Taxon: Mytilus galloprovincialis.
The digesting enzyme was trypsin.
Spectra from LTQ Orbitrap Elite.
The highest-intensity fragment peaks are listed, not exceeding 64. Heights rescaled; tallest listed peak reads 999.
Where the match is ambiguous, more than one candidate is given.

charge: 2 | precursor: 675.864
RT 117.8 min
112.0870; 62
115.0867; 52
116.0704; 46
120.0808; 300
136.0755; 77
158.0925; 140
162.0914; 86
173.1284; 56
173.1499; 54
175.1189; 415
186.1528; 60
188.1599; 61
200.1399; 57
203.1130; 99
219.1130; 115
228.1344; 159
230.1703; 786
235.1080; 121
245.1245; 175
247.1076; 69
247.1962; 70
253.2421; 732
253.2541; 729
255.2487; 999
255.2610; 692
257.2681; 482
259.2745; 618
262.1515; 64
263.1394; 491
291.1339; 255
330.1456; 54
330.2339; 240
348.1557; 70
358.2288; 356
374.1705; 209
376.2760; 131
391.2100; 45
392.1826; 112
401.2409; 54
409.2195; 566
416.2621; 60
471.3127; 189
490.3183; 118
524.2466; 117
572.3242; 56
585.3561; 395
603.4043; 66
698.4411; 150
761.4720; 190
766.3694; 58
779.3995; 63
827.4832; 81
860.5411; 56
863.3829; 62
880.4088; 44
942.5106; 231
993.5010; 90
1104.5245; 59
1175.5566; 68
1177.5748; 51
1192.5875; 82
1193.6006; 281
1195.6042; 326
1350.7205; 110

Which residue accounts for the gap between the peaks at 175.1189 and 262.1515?
The two peaks differ by 87.0326; this matches serine (S), residue mass 87.0320.

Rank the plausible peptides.
(tmt)-QLNLEDFSR
Conf.: 99%
Could also be: none in contention

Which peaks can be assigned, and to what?
175.1189 -> y1, 262.1515 -> y2, 409.2195 -> y3, 524.2466 -> y4, 766.3694 -> y6, 880.4088 -> y7, 993.5010 -> y8, 358.2288 -> b1, 471.3127 -> b2, 585.3561 -> b3, 698.4411 -> b4, 827.4832 -> b5, 942.5106 -> b6, 158.0925 -> y1-NH3, 245.1245 -> y2-NH3, 391.2100 -> y3-H2O, 863.3829 -> y7-NH3, 330.2339 -> a1, 1350.7205 -> precursor, 112.0870 -> Imm-R-NH3, 120.0808 -> Imm-F, 230.1703 -> cleaved tag

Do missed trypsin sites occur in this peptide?
There are none.